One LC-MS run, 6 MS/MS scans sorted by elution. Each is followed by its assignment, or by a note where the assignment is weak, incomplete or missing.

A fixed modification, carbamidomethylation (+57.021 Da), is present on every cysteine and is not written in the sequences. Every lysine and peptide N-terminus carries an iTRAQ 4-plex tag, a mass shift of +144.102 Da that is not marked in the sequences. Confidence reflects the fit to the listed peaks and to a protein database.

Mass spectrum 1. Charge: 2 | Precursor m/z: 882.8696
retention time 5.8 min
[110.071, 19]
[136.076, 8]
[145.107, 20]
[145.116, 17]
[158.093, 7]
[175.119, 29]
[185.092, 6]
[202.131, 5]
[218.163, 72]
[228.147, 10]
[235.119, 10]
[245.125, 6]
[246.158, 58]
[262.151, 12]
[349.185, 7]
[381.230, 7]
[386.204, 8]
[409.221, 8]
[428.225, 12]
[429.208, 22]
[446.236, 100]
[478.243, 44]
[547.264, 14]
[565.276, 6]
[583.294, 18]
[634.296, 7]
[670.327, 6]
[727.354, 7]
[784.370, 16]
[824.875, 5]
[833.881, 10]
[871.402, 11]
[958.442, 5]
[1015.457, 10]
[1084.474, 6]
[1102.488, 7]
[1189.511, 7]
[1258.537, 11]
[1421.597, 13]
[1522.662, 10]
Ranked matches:
#1 TYS[+79.9663]SSGSSGGSHPSSR (98%)
PTMs: phosphorylation on S3 | Elemental formula: C64[13C]3H106N22[15N]O31P | Mass error: +0.7 ppm | Bonds covered: 15 of 15 | Protein: Abl interactor 2 (ABI2, Q9NYB9) | Taxon: Homo sapiens | Order not fixed by the main ion series: none
Peak labels:
immonium H: 110.071
immonium Y: 136.076
y(1)-NH3: 158.093
y(1): 175.119
internal PS: 185.092
a(1): 218.163
internal HP: 235.119
y(2)-NH3: 245.125
b(1): 246.158
y(2): 262.151
y(3): 349.185
a(2): 381.230
b(2): 409.221
y(4)-H2O: 428.225
y(4)-NH3: 429.208
y(4): 446.236
b(3)-H3PO4: 478.243
b(4)-H3PO4: 565.276
y(5): 583.294
y(6): 670.327
y(7): 727.354
y(8): 784.370
parent-H3PO4++: 833.881
y(9): 871.402
y(10): 958.442
y(11): 1015.457
b(11)-H3PO4: 1084.474
y(12): 1102.488
y(13): 1189.511
y(14)-H3PO4: 1258.537
y(15)-H3PO4: 1421.597

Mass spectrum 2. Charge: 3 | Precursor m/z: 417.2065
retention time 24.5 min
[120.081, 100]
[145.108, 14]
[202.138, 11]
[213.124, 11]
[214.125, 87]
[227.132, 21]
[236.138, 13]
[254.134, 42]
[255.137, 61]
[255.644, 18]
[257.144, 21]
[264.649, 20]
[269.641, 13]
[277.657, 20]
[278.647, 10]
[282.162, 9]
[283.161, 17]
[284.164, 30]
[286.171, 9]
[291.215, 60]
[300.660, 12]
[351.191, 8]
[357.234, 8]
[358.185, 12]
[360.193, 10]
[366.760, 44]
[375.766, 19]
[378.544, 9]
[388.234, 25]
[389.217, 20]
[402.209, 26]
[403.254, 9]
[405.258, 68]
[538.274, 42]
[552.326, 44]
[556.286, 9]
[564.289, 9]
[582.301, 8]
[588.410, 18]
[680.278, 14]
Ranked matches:
#1 STS[+79.9663]PTFNK (45%)
#2 ST[+79.9663]SPTFNK (30%)
#3 S[+79.9663]TSPTFNK (20%)
The fragments leave the site open.
Protein: Fanconi anemia group J protein (BRIP1, Q9BX63) | Taxon: Homo sapiens
Peak labels (first sequence):
immonium F: 120.081
intact tag: 145.108
y(1): 291.215
y(2)-NH3: 388.234
b(3)-H3PO4: 402.209
y(2): 405.258
y(3): 552.326
b(5)-H2O: 680.278

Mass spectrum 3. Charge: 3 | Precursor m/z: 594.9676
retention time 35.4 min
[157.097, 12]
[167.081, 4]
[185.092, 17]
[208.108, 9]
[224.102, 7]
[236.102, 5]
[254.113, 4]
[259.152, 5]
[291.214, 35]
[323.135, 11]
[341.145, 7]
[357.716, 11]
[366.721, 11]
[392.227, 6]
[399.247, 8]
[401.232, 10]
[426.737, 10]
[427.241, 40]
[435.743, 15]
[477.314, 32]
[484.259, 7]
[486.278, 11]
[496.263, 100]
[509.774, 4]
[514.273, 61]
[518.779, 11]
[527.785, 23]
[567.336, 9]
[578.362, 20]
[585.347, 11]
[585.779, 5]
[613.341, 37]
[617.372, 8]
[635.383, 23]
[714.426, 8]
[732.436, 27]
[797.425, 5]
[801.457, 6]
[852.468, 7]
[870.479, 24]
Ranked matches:
#1 GGPASVPSSS[+79.9663]PGTSVK (95%)
PTMs: phosphorylation on S10 | Elemental formula: C67[13C]6H124N19[15N]2O28P | Mass error: +0.3 ppm | Bonds covered: 10 of 15 | Protein: Cytoplasmic dynein 1 light intermediate chain 2 (DYNC1LI2, O43237) | Taxon: Homo sapiens | Order not fixed by the main ion series: G1-G2, P3-A4, P7-S8, S9-S10, S14-V15
Peak labels:
internal PS-CO: 157.097
internal PS-H2O: 167.081
internal PS: 185.092
b(2): 259.152
y(1): 291.214
y(6)-H2O++: 357.716
y(6)++: 366.721
a(4): 399.247
y(7)-H3PO4++: 401.232
b(4): 427.241
y(3): 477.314
a(5): 486.278
b(5)-H2O: 496.263
b(5): 514.273
y(4): 578.362
a(6): 585.347
y(10)++: 585.779
b(6): 613.341
y(5)-H2O: 617.372
y(5): 635.383
y(6)-H2O: 714.426
y(6): 732.436
b(8): 797.425
y(7)-H3PO4: 801.457

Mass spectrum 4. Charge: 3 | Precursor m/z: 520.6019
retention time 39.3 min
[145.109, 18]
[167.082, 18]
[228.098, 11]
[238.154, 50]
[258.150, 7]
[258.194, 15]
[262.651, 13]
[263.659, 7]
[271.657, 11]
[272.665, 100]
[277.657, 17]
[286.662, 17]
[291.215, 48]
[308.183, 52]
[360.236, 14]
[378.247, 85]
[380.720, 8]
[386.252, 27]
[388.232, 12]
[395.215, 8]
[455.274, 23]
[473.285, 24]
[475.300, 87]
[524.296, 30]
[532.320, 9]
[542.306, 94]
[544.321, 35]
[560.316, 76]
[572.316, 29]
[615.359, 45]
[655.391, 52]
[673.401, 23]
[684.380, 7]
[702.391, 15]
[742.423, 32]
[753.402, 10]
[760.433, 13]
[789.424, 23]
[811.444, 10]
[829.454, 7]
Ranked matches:
#1 IQSSLSSAS[+79.9663]PSK (99%)
PTMs: phosphorylation on S9 | Elemental formula: C57[13C]6H111N16[15N]2O25P | Mass error: -0.6 ppm | Bonds covered: 9 of 11 | Protein: ORC ubiquitin ligase 1 (OBI1, Q5W0B1) | Taxon: Homo sapiens | Order not fixed by the main ion series: S7-S9
Peak labels:
intact tag: 145.109
y(3)++: 238.154
b(1): 258.194
y(4)-H3PO4++: 272.665
y(1): 291.215
y(5)-H3PO4++: 308.183
y(2)-H2O: 360.236
y(2): 378.247
b(2): 386.252
y(7)-H3PO4++: 395.215
b(3)-H2O: 455.274
b(3): 473.285
y(3): 475.300
a(4): 532.320
b(4)-H2O: 542.306
y(4)-H3PO4: 544.321
b(4): 560.316
y(5)-H3PO4: 615.359
b(5)-H2O: 655.391
b(5): 673.401
y(6)-H3PO4: 702.391
b(6)-H2O: 742.423
b(6): 760.433
y(7)-H3PO4: 789.424
b(7)-H2O: 829.454

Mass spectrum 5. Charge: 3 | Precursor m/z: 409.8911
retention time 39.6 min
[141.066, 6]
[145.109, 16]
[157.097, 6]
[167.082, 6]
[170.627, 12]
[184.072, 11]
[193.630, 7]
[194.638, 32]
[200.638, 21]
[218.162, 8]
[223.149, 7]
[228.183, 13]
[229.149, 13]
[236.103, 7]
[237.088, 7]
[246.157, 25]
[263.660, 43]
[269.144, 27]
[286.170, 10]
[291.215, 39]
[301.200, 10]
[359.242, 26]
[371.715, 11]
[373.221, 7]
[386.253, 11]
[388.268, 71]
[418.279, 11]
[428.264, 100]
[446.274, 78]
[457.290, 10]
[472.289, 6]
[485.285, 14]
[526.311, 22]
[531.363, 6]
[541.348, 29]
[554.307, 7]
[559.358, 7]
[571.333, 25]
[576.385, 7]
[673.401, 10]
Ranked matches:
#1 TISINS[+79.9663]PK (99%)
PTMs: phosphorylation on S6 | Elemental formula: C45[13C]6H91N12[15N]2O18P | Mass error: -0.1 ppm | Bonds covered: 7 of 7 | Protein: PHD and RING finger domain-containing protein 1 (PHRF1, Q9P1Y6) | Taxon: Homo sapiens | Order not fixed by the main ion series: none
Peak labels:
intact tag: 145.109
y(2)++: 194.638
a(1): 218.162
y(3)-H3PO4++: 229.149
b(1): 246.157
y(4)-H3PO4++: 286.170
y(1): 291.215
b(2): 359.242
y(2): 388.268
a(3): 418.279
b(3)-H2O: 428.264
b(3): 446.274
y(3)-H3PO4: 457.290
a(4): 531.363
b(4)-H2O: 541.348
b(4): 559.358
y(4)-H3PO4: 571.333
b(5): 673.401

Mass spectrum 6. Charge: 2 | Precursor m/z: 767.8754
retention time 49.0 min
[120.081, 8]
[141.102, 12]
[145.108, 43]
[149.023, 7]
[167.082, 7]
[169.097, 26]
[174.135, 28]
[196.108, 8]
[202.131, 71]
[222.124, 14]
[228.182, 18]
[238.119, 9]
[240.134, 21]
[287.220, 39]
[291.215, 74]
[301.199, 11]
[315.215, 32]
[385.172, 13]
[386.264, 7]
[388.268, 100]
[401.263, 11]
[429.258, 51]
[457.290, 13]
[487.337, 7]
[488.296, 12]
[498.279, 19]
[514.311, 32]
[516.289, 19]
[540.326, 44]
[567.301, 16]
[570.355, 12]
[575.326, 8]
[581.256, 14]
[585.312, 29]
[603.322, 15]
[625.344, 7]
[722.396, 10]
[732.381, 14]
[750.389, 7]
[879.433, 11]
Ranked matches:
#1 GLNSSFETS[+79.9663]PK (95%)
#2 GLNSSFET[+79.9663]SPK (5%)
The fragments leave the site open.
PTMs: phosphorylation on S9 | Elemental formula: C58[13C]6H104N15[15N]2O24P | Mass error: +2.8 ppm | Bonds covered: 9 of 10 | Protein: Serine/threonine-protein kinase VRK3 (VRK3, Q8IV63) | Taxon: Homo sapiens | Order not fixed by the main ion series: T8-S9
Peak labels (first sequence):
immonium F: 120.081
intact tag: 145.108
a(1): 174.135
b(1): 202.131
a(2): 287.220
y(1): 291.215
b(2): 315.215
y(2): 388.268
a(3): 401.263
b(3): 429.258
y(3)-H3PO4: 457.290
a(4): 488.296
b(4)-H2O: 498.279
b(4): 516.289
a(5): 575.326
b(5)-H2O: 585.312
b(5): 603.322
a(6): 722.396
b(6)-H2O: 732.381
b(6): 750.389
b(7): 879.433

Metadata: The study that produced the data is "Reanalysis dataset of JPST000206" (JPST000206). Organism: Homo sapiens. Recorded for this sample: strain: HCT116; material: cells; extract: IMAC phosphopeptide enrichment; itraq mix: metastatic clone (116, 117) and non-metastatic parent clone (114, 115). Protease used: trypsin. Measurements were performed with LTQ Orbitrap Velos as the instrument.